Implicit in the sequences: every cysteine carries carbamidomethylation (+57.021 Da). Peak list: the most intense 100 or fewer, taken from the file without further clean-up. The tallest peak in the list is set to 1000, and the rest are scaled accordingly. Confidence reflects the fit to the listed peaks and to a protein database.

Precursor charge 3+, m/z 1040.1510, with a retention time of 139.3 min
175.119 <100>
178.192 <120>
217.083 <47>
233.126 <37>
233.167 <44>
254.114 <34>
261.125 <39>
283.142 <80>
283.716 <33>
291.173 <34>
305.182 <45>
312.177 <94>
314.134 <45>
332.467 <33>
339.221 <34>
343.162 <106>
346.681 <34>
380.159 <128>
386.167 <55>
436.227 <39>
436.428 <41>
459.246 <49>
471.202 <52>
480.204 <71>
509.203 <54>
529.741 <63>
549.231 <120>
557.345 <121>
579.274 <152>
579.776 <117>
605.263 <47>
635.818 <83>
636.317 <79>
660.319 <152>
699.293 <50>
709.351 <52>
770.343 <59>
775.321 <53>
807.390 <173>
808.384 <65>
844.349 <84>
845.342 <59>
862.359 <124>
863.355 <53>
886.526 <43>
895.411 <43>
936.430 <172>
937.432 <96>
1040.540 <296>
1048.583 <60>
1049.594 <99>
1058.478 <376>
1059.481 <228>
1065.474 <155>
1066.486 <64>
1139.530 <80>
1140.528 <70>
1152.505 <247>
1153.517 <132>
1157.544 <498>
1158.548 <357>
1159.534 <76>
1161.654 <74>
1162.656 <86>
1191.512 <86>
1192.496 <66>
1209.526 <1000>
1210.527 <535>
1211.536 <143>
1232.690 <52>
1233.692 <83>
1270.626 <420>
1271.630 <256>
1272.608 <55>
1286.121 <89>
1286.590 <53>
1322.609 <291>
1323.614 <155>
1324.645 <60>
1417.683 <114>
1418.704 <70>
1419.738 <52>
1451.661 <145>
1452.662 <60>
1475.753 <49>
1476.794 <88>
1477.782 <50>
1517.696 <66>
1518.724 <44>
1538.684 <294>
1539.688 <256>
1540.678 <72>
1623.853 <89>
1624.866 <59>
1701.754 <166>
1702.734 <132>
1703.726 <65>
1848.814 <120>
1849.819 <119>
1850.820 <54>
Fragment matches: 175.12: y1, 312.18: y2, 459.25: y3, 660.32: y5, 807.39: y6, 936.43: y7, 1065.47: y8, 1152.51: y9, 1209.53: y10, 605.26: y10^2, 1322.61: y11, 1451.66: y12, 1538.68: y13, 1701.75: y14, 1848.81: y15, 261.13: b2, 549.23: b5, 775.32: b7, 862.36: b8, 1058.48: b10, 1157.54: b11, 1270.63: b12, 1191.51: y10-18, 1192.50: y10-17, 844.35: b8-18, 1139.53: b11-18, 233.13: a2, 217.08: int(ES), 314.13: int(PES), 386.17: int(SSNP), 863.36: b8 isotope, 937.43: y7 isotope, 1059.48: b10 isotope, 1140.53: b11-18 isotope, 1153.52: y9 isotope, 1158.55: b11 isotope, 1210.53: y10 isotope, 1211.54: y10 2nd isotope, 1271.63: b12 isotope, 1323.61: y11 isotope, 1452.66: y12 isotope, 1539.69: y13 isotope, 1849.82: y15 isotope, 1850.82: y15 2nd isotope
ID: PYSSNPESPVVIFYSEIGSEEFSNFHR [about even, 55%]; YPSSNPESPVVIFYSEIGSEEFSNFHR [less likely, 15%]; anything else [less likely, 30%]
The peaks leave doubt about the order of one residue pair.

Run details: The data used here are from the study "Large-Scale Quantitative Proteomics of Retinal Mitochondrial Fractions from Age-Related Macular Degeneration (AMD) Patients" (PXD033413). The sample was obtained from Homo sapiens. Experimental condition: material: retinal pigment epithelium, organelle-enriched fraction; clinical group: early AMD (Minnesota Grading System stage 2). The digesting enzyme was trypsin. Recorded on Orbitrap Fusion Lumos.